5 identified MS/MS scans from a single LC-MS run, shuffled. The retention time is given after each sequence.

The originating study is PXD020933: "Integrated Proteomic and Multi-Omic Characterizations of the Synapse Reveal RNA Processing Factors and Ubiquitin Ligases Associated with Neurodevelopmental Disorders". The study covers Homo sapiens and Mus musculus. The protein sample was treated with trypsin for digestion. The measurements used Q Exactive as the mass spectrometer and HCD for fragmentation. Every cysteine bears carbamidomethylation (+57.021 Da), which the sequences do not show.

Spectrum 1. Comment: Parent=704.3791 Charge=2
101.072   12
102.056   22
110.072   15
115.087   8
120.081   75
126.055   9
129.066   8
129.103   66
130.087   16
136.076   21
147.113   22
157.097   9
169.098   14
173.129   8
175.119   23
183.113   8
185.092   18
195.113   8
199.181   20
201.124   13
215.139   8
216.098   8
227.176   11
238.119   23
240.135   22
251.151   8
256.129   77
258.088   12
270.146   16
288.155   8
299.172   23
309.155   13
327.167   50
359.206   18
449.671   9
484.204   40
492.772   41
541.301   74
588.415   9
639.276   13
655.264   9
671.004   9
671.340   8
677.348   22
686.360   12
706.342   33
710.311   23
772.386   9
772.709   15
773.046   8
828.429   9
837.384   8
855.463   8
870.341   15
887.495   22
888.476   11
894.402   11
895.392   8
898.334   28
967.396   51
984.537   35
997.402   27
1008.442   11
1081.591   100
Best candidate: SPAAPPPLPTTSSGK
Posterior probability: 99%
Close rivals: none found
Peak labels:
129.103: y(1)-H2O
130.087: y(1)-NH3
147.113: y(1)
157.097: a(2)
185.092: b(2)
238.119: b(3)-H2O
240.135: int. PAA
256.129: b(3)
299.172: a(4)
309.155: b(4)-H2O
327.167: b(4)
492.772: y(10)++
541.301: y(11)++
677.348: y(7)
984.537: y(10)
1081.591: y(11)
Eluted at 36.8 min

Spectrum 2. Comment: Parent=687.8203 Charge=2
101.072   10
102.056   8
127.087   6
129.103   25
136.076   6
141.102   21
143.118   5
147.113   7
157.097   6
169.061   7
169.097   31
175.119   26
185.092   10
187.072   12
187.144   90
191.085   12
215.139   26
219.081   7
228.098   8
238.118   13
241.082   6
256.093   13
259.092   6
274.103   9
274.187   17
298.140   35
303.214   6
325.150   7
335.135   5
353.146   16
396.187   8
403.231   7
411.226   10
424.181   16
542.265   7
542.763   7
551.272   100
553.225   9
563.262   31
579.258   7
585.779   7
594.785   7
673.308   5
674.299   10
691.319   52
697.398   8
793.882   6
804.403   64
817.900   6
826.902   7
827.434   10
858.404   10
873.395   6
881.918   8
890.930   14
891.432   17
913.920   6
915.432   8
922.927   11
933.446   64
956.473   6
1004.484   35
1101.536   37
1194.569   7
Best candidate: EGSPAELQCEVR
Posterior probability: 99%
Close rivals: none found
Peak labels:
101.072: immonium Q
102.056: a(1)
141.102: int. PA-CO
157.097: int. SP-CO
169.061: b(2)-H2O
169.097: int. PA
175.119: y(1)
185.092: int. SP
187.072: b(2)
256.093: b(3)-H2O
274.103: b(3)
274.187: y(2)
298.140: int. PAE
353.146: b(4)-H2O
403.231: y(3)
411.226: int. PAEL
424.181: b(5)-H2O
542.265: y(9)-H2O++
542.763: y(9)-NH3++
551.272: y(9)++
553.225: b(6)-H2O
563.262: y(4)
585.779: y(10)-H2O++
594.785: y(10)++
673.308: y(5)-H2O
674.299: y(5)-NH3
691.319: y(5)
804.403: y(6)
915.432: y(7)-H2O
933.446: y(7)
1004.484: y(8)
1101.536: y(9)
Eluted at 34.7 min

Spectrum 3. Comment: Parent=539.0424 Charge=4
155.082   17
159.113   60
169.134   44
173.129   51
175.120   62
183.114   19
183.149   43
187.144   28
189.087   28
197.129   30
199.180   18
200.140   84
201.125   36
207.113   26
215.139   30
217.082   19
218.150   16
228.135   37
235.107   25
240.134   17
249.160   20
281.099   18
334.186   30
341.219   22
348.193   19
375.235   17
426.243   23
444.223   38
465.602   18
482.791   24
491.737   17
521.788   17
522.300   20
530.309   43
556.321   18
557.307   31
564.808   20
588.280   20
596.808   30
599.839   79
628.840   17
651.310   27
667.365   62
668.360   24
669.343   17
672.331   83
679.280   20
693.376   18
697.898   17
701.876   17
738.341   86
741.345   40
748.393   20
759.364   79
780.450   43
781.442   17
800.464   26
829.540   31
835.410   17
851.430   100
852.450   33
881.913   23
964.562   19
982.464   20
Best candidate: SREAIDSPVSFLALHNQIR
Posterior probability: 99%
Close rivals: none found
Peak labels:
175.120: y(1)
334.186: y(5)++
348.193: int. SFL
426.243: y(7)++
444.223: b(4)
465.602: y(12)+++
482.791: y(8)++
530.309: y(4)
556.321: y(9)++
557.307: b(5)
599.839: y(10)++
667.365: y(5)
672.331: b(6)
697.898: y(12)++
741.345: b(7)-H2O
759.364: b(7)
780.450: y(6)
964.562: y(8)
Eluted at 60.7 min

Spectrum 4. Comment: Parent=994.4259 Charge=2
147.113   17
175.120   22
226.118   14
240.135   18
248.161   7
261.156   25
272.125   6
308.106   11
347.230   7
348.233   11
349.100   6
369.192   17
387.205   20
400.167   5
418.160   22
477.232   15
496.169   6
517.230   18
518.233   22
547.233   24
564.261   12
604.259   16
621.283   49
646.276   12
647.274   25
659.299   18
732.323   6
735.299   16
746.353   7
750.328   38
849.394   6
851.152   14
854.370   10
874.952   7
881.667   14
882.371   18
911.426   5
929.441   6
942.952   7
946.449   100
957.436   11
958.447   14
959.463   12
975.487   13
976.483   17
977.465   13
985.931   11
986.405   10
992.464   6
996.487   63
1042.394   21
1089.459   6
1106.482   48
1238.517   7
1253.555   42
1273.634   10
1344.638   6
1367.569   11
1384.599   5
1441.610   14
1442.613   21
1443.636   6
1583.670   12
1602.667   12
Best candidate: [-17.0265]-QKFCGMFCPVEGSSENK
Posterior probability: 99%
Close rivals: none found
Peak labels:
147.113: y(1)
240.135: b(2)
261.156: y(2)
308.106: int. FC
349.100: int. CGM
369.192: b(3)-H2O
387.205: b(3)
418.160: int. SSEN
477.232: y(4)
496.169: int. FCGM
547.233: b(4)
564.261: y(5)
604.259: b(5)
621.283: y(6)
732.323: y(7)-H2O
735.299: b(6)
750.328: y(7)
849.394: y(8)
854.370: a(7)
882.371: b(7)
946.449: y(9)
1042.394: b(8)
1089.459: y(10)-NH3
1106.482: y(10)
1238.517: b(10)
1253.555: y(11)
1367.569: b(11)
1384.599: y(12)
1441.610: y(13)
1442.613: y(13) isotope
Eluted at 59.4 min

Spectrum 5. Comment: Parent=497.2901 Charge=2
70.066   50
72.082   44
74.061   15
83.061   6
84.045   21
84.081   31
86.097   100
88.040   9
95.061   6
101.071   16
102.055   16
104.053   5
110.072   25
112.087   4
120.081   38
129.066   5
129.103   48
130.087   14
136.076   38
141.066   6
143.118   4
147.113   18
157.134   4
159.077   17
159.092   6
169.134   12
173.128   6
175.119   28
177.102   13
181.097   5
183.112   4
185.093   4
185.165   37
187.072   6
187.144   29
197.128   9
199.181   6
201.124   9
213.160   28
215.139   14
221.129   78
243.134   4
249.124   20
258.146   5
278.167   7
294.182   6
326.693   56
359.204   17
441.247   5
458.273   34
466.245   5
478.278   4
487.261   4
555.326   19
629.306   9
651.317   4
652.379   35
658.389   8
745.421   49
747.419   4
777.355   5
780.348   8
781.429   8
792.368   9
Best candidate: VLEPPVPSR
Posterior probability: 99%
Close rivals: none found
Peak labels:
70.066: immonium P
72.082: immonium V
84.045: immonium E-H2O
86.097: immonium L/I
102.055: immonium E
112.087: immonium R-NH3
169.134: int. PV-CO
175.119: y(1)
185.093: int. PS
185.165: a(2)
197.128: int. PV
213.160: b(2)
215.139: int. LE-CO
221.129: y(4)-NH3++
243.134: int. LE
278.167: y(5)++
294.182: int. PPV
326.693: y(6)++
359.204: y(3)
441.247: y(4)-NH3
458.273: y(4)
555.326: y(5)
652.379: y(6)
781.429: y(7)
Eluted at 38.6 min